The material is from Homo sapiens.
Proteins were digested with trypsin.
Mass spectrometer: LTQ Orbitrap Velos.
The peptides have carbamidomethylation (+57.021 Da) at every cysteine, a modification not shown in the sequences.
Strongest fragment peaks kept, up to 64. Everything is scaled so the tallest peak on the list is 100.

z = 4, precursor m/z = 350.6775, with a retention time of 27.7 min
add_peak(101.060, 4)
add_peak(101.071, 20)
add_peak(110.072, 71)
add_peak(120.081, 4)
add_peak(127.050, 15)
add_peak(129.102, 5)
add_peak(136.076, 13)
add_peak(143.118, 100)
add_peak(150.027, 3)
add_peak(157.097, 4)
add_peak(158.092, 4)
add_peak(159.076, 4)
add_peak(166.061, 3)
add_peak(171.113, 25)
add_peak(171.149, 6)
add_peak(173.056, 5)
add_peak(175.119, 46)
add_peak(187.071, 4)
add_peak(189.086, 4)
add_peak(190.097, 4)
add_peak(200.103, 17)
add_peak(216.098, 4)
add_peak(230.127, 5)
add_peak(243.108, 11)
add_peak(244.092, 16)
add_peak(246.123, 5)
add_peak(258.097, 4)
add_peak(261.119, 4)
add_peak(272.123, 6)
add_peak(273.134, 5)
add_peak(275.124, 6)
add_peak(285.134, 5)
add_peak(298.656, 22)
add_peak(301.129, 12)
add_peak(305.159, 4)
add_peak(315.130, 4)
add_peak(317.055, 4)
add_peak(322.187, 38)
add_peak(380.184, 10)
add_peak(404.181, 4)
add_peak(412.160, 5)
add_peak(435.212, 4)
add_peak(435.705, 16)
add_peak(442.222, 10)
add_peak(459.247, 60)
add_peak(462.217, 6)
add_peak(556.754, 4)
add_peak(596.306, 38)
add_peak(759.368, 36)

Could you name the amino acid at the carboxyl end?
Arginine (R).

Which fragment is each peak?
101.071: immonium Q, 110.072: immonium H, 120.081: immonium F, 129.102: internal-VG-CO, 136.076: immonium Y, 143.118: a2, 157.097: internal-VG, 158.092: y1-NH3, 159.076: internal-DA-CO, 171.113: b2, 173.056: internal-GD, 175.119: y1, 187.071: internal-DA, 200.103: internal-AQ, 230.127: y3²⁺, 244.092: internal-GDA, 272.123: internal-VGD, 273.134: internal-YH-CO, 275.124: internal-HH, 285.134: internal-HF, 298.656: y4²⁺, 301.129: internal-YH, 305.159: y2-NH3, 315.130: internal-DAQ, 322.187: y2, 380.184: y5²⁺, 435.705: y6-NH3²⁺, 459.247: y3, 556.754: y9-H2O²⁺, 596.306: y4, 759.368: y5

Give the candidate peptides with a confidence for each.
#1 AVVGDAQYHHFR	0.99

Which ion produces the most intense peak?
Peak at m/z 143.118, assigned a2: the first 2 residues (AV), charge 1+, minus CO.

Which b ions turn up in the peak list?
b2.

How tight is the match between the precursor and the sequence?
The error is +1.1 ppm relative to the theoretical m/z of 350.6771.

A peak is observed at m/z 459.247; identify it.
That's y3 at m/z 459.247, in other words the last 3 residues (HFR), charge 1+.